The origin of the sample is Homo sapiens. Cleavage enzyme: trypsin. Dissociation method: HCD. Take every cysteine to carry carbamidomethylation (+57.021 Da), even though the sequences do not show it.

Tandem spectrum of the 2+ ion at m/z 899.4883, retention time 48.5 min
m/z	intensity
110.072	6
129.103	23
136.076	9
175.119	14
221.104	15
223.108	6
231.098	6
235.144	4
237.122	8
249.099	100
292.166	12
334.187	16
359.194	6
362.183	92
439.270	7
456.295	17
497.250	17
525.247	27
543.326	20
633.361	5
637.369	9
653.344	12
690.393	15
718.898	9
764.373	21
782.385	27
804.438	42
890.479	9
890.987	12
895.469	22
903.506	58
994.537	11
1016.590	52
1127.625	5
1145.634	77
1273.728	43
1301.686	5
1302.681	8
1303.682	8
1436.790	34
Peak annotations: imm. H (110.072) | imm. Y (136.076) | y1 (175.119) | a2 (221.104) | b2 (249.099) | int. YK (292.166) | a3 (334.187) | b3 (362.183) | y4-NH3 (439.270) | y4 (456.295) | a4 (497.250) | b4 (525.247) | y5 (543.326) | y11++ (637.369) | b5 (653.344) | y6 (690.393) | y12++ (718.898) | b6-H2O (764.373) | b6 (782.385) | y7 (804.438) | precursor-H2O++ (890.479) | precursor-H2O++ isotope (890.987) | b7 (895.469) | y8 (903.506) | b8 (994.537) | y9 (1016.590) | y10-H2O (1127.625) | y10 (1145.634) | y11 (1273.728) | y12 (1436.790)
Candidate peptides:
1) [Gln->pyro-Glu]-QHIYKEIVNFSPIAR (high)
PTMs: cyclisation to pyroglutamate on the N-terminus
Precursor mass error: +2.6 ppm
Bond coverage: 11 of 14
Protein's organism: Homo sapiens
Residues whose order the peaks leave open: Q1-H2, P12-A14